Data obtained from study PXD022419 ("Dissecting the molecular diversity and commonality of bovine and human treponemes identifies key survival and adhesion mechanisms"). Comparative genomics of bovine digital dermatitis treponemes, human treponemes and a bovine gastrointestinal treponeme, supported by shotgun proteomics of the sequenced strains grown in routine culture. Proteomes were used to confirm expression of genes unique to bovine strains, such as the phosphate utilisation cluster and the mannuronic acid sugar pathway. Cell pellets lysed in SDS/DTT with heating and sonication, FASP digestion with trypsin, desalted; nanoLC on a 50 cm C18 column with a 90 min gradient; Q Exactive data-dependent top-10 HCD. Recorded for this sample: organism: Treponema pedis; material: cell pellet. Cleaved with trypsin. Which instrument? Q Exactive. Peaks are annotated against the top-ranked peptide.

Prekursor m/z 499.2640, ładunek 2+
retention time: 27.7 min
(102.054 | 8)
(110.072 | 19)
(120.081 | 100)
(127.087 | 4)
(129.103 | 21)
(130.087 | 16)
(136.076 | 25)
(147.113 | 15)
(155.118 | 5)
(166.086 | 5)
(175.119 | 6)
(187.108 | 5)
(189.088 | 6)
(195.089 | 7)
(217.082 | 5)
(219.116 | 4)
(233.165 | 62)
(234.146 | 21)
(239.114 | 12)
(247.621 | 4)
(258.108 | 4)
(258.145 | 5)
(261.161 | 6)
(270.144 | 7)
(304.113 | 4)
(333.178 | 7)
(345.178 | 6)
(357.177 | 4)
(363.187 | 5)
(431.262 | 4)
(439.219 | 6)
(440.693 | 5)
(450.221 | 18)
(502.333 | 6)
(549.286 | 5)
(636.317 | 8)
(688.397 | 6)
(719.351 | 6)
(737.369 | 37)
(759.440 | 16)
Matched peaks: imm. E 102.054; imm. F 120.081; y1-H2O 129.103; y1-NH3 130.087; y1 147.113; SV internal 187.108; TS internal 189.088; SE internal 217.082; a2 233.165; y2 234.146; b2 261.161; SES internal 304.113; y3-H2O 345.178; y3 363.187; y4 450.221; y5 549.286; y6 636.317; y7-H2O 719.351; y7 737.369
Candidate peptides:
1) FITSVSESK (99%)
PTMs: none
Formula: C44H72N10O16
Calculated monoisotopic mass: 996.5128 Da
Share of listed intensity explained: 69%
Bond coverage: 7 of 8
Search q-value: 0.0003
Neutral mass: 996.513 Da
Order not fixed by the main ion series: F1-I2